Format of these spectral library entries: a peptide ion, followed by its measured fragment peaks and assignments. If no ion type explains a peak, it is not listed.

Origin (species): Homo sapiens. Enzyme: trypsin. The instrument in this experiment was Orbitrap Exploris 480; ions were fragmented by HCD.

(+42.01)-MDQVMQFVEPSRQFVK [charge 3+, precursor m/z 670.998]
mass_to_charge:120.081; intensity:27; annotation:immonium F
mass_to_charge:129.102; intensity:18; annotation:y1-H2O
mass_to_charge:130.086; intensity:12; annotation:y1-NH3
mass_to_charge:146.063; intensity:52; annotation:a1
mass_to_charge:147.113; intensity:20; annotation:y1
mass_to_charge:174.058; intensity:61; annotation:b1
mass_to_charge:200.139; intensity:7; annotation:QV-CO internal
mass_to_charge:203.122; intensity:9; annotation:VM-CO internal
mass_to_charge:228.134; intensity:11; annotation:QV internal
mass_to_charge:231.114; intensity:7; annotation:VM internal
mass_to_charge:244.093; intensity:100; annotation:DQ internal
mass_to_charge:246.181; intensity:9; annotation:y2
mass_to_charge:260.106; intensity:38; annotation:MQ internal
mass_to_charge:276.133; intensity:8; annotation:QF internal
mass_to_charge:289.085; intensity:26; annotation:b2
mass_to_charge:343.161; intensity:20; annotation:DQV internal
mass_to_charge:359.174; intensity:11; annotation:QVM internal
mass_to_charge:407.174; intensity:18; annotation:MQF internal
mass_to_charge:417.142; intensity:18; annotation:b3
mass_to_charge:431.252; intensity:11; annotation:y7++
mass_to_charge:495.769; intensity:8; annotation:y8++
mass_to_charge:506.241; intensity:9; annotation:VMQF internal
mass_to_charge:516.209; intensity:10; annotation:b4
mass_to_charge:618.839; intensity:17; annotation:y10++
mass_to_charge:674.358; intensity:20; annotation:y11-NH3++
mass_to_charge:682.870; intensity:16; annotation:y11++
mass_to_charge:748.390; intensity:36; annotation:y12++
mass_to_charge:797.920; intensity:11; annotation:y13++
mass_to_charge:861.494; intensity:68; annotation:y7
mass_to_charge:919.461; intensity:7; annotation:y15++
mass_to_charge:972.515; intensity:9; annotation:y8-H2O
mass_to_charge:990.534; intensity:38; annotation:y8
mass_to_charge:1089.603; intensity:34; annotation:y9
mass_to_charge:1236.674; intensity:34; annotation:y10
mass_to_charge:1364.734; intensity:9; annotation:y11
mass_to_charge:1495.749; intensity:7; annotation:y12
Confidence: firm